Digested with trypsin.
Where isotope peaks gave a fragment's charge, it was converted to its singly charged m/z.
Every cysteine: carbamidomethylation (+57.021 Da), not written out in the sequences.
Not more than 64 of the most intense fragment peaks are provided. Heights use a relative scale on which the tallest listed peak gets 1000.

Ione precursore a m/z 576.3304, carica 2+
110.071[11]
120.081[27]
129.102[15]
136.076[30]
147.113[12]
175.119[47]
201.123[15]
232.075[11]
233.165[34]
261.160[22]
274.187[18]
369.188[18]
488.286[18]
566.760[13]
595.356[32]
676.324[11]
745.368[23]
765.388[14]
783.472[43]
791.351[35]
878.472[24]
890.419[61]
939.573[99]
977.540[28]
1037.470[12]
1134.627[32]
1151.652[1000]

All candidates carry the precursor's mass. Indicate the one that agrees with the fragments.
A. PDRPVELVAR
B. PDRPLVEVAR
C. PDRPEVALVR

Option C, PDRPEVALVR.

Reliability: 99%
Ions assigned: 1151.652 parent, 939.573 y8, 175.119 y1, 783.472 y7, 977.540 b9, 878.472 b8, 274.187 y2, 369.188 b3, 765.388 b7